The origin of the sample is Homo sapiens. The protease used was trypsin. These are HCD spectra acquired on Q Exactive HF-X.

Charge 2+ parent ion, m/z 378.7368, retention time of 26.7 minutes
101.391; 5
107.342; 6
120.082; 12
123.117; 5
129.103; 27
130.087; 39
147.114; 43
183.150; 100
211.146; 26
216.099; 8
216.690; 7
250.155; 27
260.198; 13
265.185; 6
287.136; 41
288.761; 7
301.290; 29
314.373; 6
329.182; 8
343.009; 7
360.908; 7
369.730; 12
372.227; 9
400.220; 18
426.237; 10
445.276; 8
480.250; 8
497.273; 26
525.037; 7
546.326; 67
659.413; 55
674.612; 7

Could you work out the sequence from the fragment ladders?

Precursor m/z 378.7368 at 2+ works out to 755.459 Da neutral mass.

Reading from the C-terminal end, the y series starts at water plus a proton (19.018):
y1 147.114: +128.096 = K
y2 260.198: +113.084 = L/I
y4 445.276: +185.078 = a gap, perhaps A + N, or G + Q
y5 546.326: +101.050 = T
y6 659.413: +113.087 = L/I
From the last y ion up to MH+: 97.05 = P

b series | from N-terminus | start H+ (1.007):
b2 211.146: +210.139 = a gap, perhaps L/I + P
b4 426.237: +215.091 = a gap, perhaps N + T, or Q + S
b5 497.273: +71.036 = A
Going from the last b ion to the whole peptide (MH+ minus water): 241.18 = a gap, perhaps K + L/I

Across the two ladders, b 426.237 to the complement of y 445.276: 114.04 = N

Result: PLTNAIK, 755.454 Da (calculated). The ladders do not distinguish L from I.

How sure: secure
Annotated peaks:
129.103	y1-H2O
130.087	y1-NH3
147.114	y1
183.150	a2
211.146	b2
216.099	int(TN)
260.198	y2
287.136	int(TNA)
329.182	int(LTN)
369.730	precursor-H2O++
400.220	int(LTNA)
426.237	b4
445.276	y4
480.250	b5-NH3
497.273	b5
546.326	y5
659.413	y6